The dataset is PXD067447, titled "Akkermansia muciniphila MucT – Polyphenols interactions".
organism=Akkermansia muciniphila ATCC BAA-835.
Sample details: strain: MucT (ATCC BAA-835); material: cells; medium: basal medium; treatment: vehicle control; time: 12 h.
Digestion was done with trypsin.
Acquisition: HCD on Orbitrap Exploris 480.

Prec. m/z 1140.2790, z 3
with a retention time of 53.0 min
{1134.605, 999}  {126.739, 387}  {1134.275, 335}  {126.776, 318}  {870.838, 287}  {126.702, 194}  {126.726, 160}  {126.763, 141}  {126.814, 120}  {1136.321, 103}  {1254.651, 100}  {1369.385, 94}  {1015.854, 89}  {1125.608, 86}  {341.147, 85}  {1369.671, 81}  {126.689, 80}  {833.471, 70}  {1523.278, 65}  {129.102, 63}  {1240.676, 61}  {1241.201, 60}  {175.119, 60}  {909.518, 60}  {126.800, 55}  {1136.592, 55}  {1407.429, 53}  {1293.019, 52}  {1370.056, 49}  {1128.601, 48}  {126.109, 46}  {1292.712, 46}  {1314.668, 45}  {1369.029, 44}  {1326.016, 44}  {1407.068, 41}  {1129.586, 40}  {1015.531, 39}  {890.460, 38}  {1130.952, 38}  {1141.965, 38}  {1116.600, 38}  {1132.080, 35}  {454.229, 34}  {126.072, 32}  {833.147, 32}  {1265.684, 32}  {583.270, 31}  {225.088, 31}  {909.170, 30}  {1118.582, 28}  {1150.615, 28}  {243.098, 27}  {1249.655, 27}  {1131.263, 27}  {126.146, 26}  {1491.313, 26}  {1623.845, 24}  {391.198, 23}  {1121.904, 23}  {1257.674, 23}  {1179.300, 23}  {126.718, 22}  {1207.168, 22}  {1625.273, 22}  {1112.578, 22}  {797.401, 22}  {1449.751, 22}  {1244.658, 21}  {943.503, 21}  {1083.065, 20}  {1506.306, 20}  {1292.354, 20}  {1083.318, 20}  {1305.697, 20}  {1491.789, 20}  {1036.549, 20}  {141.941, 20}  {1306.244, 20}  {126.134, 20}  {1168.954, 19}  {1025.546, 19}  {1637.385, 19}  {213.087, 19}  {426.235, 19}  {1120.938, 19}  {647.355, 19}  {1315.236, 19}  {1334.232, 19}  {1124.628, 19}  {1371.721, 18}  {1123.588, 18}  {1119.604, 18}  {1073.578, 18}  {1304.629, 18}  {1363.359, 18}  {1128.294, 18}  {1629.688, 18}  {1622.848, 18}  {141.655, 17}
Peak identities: y1 +R at 175.12, y9 at 890.46, b3 +QYV at 391.20, b18++ at 943.50, b32++ at 1622.85, y13-NH3 at 1304.63, y25-NH3++ at 1240.68, y30-NH3++ at 1506.31, y32-NH3++ at 1637.39, b26-H2O++ at 1334.23, prec-H2O+++ at 1134.28, prec-NH3+++ at 1134.61
Rank 1: QYVSSEDIPRVLSGLGIAIVSTSRGVMTGAQAR
How sure: weak
Measured neutral mass: 3417.815 Da